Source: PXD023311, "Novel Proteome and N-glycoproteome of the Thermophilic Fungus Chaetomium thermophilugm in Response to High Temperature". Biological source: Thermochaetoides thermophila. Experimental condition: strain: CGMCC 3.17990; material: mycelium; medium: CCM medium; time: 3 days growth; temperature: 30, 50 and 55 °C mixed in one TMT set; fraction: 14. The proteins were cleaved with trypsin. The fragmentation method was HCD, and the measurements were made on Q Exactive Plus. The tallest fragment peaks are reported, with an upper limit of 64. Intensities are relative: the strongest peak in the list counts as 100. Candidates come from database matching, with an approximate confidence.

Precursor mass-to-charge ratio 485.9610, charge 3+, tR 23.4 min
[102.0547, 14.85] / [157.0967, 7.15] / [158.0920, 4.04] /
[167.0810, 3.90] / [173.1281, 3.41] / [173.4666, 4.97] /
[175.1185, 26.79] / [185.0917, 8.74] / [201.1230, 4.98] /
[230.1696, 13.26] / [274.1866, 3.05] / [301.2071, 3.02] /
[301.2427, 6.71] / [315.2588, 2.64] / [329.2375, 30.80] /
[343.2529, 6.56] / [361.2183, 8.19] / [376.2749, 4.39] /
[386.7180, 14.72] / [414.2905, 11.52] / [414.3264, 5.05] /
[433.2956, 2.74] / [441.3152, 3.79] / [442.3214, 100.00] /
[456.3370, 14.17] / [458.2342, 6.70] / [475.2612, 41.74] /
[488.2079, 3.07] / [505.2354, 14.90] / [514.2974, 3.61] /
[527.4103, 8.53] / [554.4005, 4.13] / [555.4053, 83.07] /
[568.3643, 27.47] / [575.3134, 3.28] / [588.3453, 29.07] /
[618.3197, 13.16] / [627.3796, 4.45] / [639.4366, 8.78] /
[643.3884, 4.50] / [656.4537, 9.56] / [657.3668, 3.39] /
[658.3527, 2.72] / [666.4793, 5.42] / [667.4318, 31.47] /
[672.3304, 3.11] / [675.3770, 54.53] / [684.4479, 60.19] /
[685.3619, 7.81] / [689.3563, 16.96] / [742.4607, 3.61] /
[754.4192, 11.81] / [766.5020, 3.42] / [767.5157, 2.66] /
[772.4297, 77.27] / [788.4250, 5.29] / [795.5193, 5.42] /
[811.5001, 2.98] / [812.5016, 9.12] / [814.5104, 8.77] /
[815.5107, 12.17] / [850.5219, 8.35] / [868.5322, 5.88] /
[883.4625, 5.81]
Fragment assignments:
102.0547  imm. E
157.0967  int(PS-CO)
158.0920  y1-NH3
167.0810  int(PS-H2O)
173.1281  int(SI-CO)
175.1185  y1
185.0917  int(PS)
201.1230  int(SI)
230.1696  tag ion
274.1866  y2
301.2427  a1
329.2375  b1
361.2183  y3
386.7180  y7++
414.3264  a2
442.3214  b2
458.2342  y4-NH3
475.2612  y4
527.4103  a3
555.4053  b3
588.3453  y5
656.4537  a4
657.3668  y6-H2O
658.3527  y6-NH3
675.3770  y6
684.4479  b4
754.4192  y7-H2O
772.4297  y7
850.5219  b6-H2O
868.5322  b6
883.4625  y8-H2O
Candidates:
- (+229.16)-VLIEPSINSVR, almost certain
Modified residues: a TMT 6/10/11-plex tag on the N-terminus
Formula: C62[13C]4H115N16[15N]O19
Calculated mass: 1454.8660 Da
Intensity explained: 72%
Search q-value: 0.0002
Protein's organism: Chaetomium thermophilum
Precursor neutral mass: 1454.861 Da
Another precursor seems to contribute: (+229.16)-ALPGVVALSERN [z=3] - b2 414.2905, y4 505.2354, b4 568.3643, y5 618.3197, b5 667.4318, y6 689.3563, b6 766.5020, y7 788.4250